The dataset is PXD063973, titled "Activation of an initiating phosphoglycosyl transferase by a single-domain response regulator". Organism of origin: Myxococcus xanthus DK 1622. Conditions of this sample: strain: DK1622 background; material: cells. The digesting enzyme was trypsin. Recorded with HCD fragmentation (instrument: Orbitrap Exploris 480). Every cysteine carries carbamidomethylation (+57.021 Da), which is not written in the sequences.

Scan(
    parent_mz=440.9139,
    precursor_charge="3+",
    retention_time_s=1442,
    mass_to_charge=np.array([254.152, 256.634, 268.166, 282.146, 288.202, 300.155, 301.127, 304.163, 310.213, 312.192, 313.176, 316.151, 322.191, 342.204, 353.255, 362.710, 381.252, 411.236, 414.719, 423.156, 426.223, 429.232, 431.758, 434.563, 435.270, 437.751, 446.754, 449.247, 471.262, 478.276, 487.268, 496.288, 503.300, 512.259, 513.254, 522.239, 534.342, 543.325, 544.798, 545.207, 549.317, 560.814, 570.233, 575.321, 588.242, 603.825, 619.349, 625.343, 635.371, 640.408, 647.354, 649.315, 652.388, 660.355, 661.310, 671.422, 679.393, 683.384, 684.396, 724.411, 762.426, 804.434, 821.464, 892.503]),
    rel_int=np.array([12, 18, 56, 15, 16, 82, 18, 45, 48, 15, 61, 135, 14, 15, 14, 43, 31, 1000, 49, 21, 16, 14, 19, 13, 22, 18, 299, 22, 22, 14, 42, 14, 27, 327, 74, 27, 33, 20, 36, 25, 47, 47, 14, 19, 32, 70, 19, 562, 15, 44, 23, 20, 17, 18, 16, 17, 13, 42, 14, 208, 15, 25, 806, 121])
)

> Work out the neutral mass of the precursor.
Result 1319.720 Da; calc: (m/z − 1.00728) × 3.

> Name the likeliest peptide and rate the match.
SLDLAPVIAHER (0.99)

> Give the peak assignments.
256.634	y4^2
268.166	internal APV
300.155	internal DLA
304.163	y2
310.213	internal PVI
313.176	y5^2
316.151	b3
322.191	internal IAH
342.204	internal LDL
362.710	y6^2
381.252	internal LAPV
411.236	y7^2
429.232	b4
437.751	y8-H2O^2
446.754	y8^2
503.300	y9^2
512.259	y4
560.814	y10^2
625.343	y5
647.354	internal PVIAHE
724.411	y6
804.434	y7-NH3
821.464	y7
892.503	y8